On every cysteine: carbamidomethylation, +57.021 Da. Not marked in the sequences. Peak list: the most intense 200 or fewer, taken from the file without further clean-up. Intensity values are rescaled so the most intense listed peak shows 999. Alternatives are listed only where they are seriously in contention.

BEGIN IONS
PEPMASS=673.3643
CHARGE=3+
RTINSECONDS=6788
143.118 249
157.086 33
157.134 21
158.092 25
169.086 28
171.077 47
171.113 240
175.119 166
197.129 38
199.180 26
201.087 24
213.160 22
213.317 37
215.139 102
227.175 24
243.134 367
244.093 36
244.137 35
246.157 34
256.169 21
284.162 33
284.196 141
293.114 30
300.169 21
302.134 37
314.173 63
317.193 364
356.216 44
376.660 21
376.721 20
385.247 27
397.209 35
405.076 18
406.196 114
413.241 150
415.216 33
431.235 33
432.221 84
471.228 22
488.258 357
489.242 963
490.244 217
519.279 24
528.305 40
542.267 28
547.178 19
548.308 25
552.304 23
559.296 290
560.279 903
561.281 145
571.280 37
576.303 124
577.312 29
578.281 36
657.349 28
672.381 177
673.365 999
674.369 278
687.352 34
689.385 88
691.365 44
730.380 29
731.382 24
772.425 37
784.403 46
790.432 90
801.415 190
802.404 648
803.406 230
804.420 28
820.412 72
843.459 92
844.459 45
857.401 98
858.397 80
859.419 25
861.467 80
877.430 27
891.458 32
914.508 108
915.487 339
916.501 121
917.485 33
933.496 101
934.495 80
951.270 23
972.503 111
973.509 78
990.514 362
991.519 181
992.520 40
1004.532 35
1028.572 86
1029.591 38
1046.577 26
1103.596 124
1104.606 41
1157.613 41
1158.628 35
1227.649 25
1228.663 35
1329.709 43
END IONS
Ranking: {"AVLEYLTAEILELAGN[Deamidated]AAR": "99%"}
PTMs: deamidation on N16; Calculated monoisotopic mass: 2017.0732 Da; Mass error: -1.0 ppm; Backbone bonds with an ion: 16 of 18; Precursor neutral mass: 2017.071 Da; Residues whose order the peaks leave open: A1-V2, E12-L13
Ion assignments:
m/z 143.12: a2
m/z 158.09: y1-NH3
m/z 171.11: b2
m/z 175.12: y1
m/z 197.13: int LT-H2O
m/z 199.18: int IL-CO
m/z 201.09: int AE
m/z 213.16: int VL
m/z 215.14: int LT
m/z 227.18: int IL
m/z 243.13: int LE
m/z 244.09: int AGN[Deamidated]
m/z 244.14: int LE 13C
m/z 246.16: y2
m/z 284.20: b3
m/z 293.11: int EY
m/z 300.17: y3-NH3
m/z 302.13: int TAE
m/z 314.17: int AEI
m/z 317.19: y3
m/z 356.22: int EIL
m/z 385.25: a4
m/z 406.20: int LEY
m/z 413.24: b4
m/z 415.22: int LTAE
m/z 432.22: y4
m/z 489.24: y5
m/z 490.24: y5 13C
m/z 519.28: int LEYL
m/z 548.31: a5
m/z 560.28: y6
m/z 561.28: y6 13C
m/z 576.30: b5
m/z 577.31: b5 13C
m/z 673.37: p+++
m/z 689.39: b6
m/z 772.43: b7-H2O
m/z 784.40: y8-H2O
m/z 790.43: b7
m/z 802.40: y8
m/z 803.41: y8 13C
m/z 843.46: b8-H2O
m/z 844.46: b8-H2O 13C
m/z 861.47: b8
m/z 915.49: y9
m/z 972.50: b9-H2O
m/z 973.51: b9-H2O 13C
m/z 990.51: b9
m/z 991.52: b9 13C
m/z 992.52: b9 13C2
m/z 1028.57: y10
m/z 1103.60: b10
m/z 1104.61: b10 13C
m/z 1157.61: y11
m/z 1228.66: y12
m/z 1329.71: y13

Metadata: Organism of origin: Homo sapiens. Sample details: material: lung tissue; clinical group: adjacent non-malignant lung tissue; method: nanoLC-MS/MS, Q Exactive Plus, data-dependent, label-free. Precursor fragmentation: HCD.